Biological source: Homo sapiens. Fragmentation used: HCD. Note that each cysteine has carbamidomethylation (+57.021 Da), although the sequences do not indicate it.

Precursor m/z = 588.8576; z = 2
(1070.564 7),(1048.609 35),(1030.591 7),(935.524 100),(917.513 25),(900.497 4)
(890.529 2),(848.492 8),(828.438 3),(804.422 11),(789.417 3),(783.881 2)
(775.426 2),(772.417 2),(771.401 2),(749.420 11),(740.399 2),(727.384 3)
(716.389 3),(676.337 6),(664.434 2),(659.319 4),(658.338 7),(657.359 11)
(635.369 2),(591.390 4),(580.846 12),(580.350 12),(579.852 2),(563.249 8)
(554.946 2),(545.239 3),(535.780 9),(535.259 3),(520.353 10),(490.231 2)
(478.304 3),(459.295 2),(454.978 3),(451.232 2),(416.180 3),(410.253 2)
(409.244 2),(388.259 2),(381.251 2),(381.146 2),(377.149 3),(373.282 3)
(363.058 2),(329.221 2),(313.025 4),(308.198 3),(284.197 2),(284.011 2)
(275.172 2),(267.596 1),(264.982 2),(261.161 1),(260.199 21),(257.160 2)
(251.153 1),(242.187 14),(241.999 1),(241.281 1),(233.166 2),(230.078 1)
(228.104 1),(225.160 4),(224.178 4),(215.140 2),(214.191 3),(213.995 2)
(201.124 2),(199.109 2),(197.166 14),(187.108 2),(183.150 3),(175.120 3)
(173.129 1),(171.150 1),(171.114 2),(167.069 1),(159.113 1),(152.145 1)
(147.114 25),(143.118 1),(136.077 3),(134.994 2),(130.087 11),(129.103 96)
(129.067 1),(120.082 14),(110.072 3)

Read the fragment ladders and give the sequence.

The neutral mass of the precursor (m/z 588.8576, 2+) is 1175.701 Da.

Take water plus a proton (19.018) as the start and read the y series from the C-terminus:
y1 147.114: +128.096 = K
y2 260.199: +113.085 = L/I
y3 373.282: +113.083 = L/I
y4 520.353: +147.071 = F
y5 635.369: +115.016 = D
y6 749.420: +114.051 = N
y7 848.492: +99.072 = V
y8 935.524: +87.032 = S
y9 1048.609: +113.085 = L/I
From: last y ion; to: whole peptide (MH+); difference: 128.10 = K

b series, reading in from the N-terminus, initial value a proton (1.007):
b2 242.187: +241.180 = perhaps K + L/I (order unknown)
b3 329.221: +87.034 = S
b(n) 657.359: +328.138 = a gap that this step does not resolve
b(n) 804.422: +147.063 = F
b(n) 917.513: +113.091 = L/I
b(n) 1030.591: +113.078 = L/I
Whole peptide (MH+, less water) minus the last b ion: 128.11 = K

The spectrum is assigned to KISVNDFIIK, calculated mass 1175.691 Da. Note that the steps do not separate L from I.

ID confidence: 99%
Assignments: 120.082 is immonium F; 129.103 is y1-H2O+; 130.087 is y1-NH3+; 147.114 is y1+; 159.113 is int. SV-CO; 173.129 is int. IS-CO; 187.108 is int. SV; 201.124 is int. IS; 214.191 is a2+; 224.178 is b2-H2O+; 225.160 is b2-NH3+; 230.078 is int. ND; 233.166 is int. FI-CO; 242.187 is b2+; 260.199 is y2+; 261.161 is int. FI; 329.221 is b3+; 373.282 is y3+; 377.149 is int. NDF; 416.180 is int. SVND; 490.231 is int. NDFI; 520.353 is y4+; 579.852 is parent-H2O++; 580.350 is parent-NH3++; 580.846 is parent-NH3++ 13C; 635.369 is y5+; 657.359 is b6+; 749.420 is y6+; 804.422 is b7+; 848.492 is y7+; 900.497 is b8-NH3+; 917.513 is b8+; 935.524 is y8+; 1030.591 is b9+; 1048.609 is y9+